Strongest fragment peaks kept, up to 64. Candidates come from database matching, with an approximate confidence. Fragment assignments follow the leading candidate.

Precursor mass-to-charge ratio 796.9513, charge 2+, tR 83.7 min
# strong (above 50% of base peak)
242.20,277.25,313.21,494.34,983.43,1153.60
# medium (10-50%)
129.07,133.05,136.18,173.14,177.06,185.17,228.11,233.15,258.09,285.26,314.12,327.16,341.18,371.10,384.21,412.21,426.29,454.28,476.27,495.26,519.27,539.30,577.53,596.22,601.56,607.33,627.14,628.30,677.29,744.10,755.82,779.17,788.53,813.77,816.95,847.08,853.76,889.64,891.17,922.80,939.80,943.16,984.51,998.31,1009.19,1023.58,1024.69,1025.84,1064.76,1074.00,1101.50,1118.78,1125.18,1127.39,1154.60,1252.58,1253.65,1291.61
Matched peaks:
494.34  y4+
607.33  y5+ +L
983.43  y8+ +SCW
1153.60  y10+ +GL
577.53  y10++
1252.58  y11+ +V
627.14  y11++
185.17  b2+ +LA
242.20  b3+ +G
341.18  b4+ +V
129.07  y1-H2O+
476.27  y4-H2O+
1291.61  b13-H2O+
313.21  a4+
412.21  a5+
495.26  y4+ isotope
984.51  y8+ isotope
1154.60  y10+ isotope
1253.65  y11+ isotope
Peptide: LAGVVGLSCWLPLHK - 0.99
Modified residues: none | Formula: C75H121N19O17S | Theoretical neutral mass: 1591.8909 Da | Precursor mass error: -1.8 ppm | Share of listed intensity explained: 46% | Bond coverage: 7 of 14 | Residues whose order the peaks leave open: L1-A2, G6-L7, S8-W10, P12-K15

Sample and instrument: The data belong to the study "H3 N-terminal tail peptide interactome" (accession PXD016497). Material from Xenopus laevis was analysed. Experimental condition: material: egg extract; extract: biotinylated H3.3 N-terminal tail peptide pull-down, streptavidin beads. Proteins were digested with trypsin. Data were collected with HCD fragmentation on Orbitrap Fusion. Low-resolution MS/MS; allow 0.5 m/z on fragment masses.